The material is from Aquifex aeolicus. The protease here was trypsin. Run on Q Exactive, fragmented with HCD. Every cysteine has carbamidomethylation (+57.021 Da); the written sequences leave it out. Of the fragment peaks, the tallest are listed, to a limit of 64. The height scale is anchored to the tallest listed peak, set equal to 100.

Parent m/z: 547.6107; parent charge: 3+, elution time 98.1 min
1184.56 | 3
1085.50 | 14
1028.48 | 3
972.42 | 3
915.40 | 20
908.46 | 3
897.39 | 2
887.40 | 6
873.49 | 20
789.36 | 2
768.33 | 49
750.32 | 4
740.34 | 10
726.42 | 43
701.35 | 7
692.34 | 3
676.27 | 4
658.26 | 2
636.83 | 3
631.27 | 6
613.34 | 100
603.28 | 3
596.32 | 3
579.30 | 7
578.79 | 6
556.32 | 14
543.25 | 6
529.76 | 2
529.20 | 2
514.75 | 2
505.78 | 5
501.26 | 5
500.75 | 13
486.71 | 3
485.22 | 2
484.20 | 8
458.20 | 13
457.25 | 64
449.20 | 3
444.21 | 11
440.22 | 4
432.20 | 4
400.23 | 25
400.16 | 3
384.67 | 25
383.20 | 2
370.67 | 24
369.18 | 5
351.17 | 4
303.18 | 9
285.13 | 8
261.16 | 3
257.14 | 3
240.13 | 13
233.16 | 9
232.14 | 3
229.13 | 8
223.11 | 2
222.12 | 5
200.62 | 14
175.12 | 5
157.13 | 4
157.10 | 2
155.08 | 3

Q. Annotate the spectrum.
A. 175.12 [y1], 232.14 [y2], 303.18 [y3], 400.23 [y4], 200.62 [y4 2+], 457.25 [y5], 229.13 [y5 2+], 556.32 [y6], 613.34 [y7], 726.42 [y8], 873.49 [y9], 505.78 [y10 2+], 636.83 [y12 2+], 701.35 [y13 2+], 240.13 [b2], 369.18 [b3], 484.20 [b4], 631.27 [b5], 768.33 [b6], 384.67 [b6 2+], 915.40 [b7], 458.20 [b7 2+], 1028.48 [b8], 514.75 [b8 2+], 1085.50 [b9], 543.25 [b9 2+], 1184.56 [b10], 383.20 [y4-NH3], 440.22 [y5-NH3], 596.32 [y7-NH3], 692.34 [y13-H2O 2+], 222.12 [b2-H2O], 223.11 [b2-NH3], 351.17 [b3-H2O], 750.32 [b6-H2O], 897.39 [b7-H2O], 449.20 [b7-H2O 2+], 603.28 [a5], 740.34 [a6], 887.40 [a7], 155.08 [int GP], 157.10 [int GV], 233.16 [int FI-CO], 257.14 [int FH-CO], 261.16 [int FI], 285.13 [int FH], 400.16 [int DFH], 432.20 [int FHF], 529.20 [int EDFH]

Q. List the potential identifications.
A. [Gln->pyro-Glu]-QKEDFHFIGVGPAGR (prob. 99%)

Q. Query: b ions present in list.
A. b2, b3, b4, b5, b6, b7, b8, b9 and b10.

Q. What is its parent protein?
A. OsmC family peroxiredoxin (aq_1515, O67481), residues 7 to 21.

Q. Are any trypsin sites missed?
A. Missed cleavages: 1; C-terminal to K2.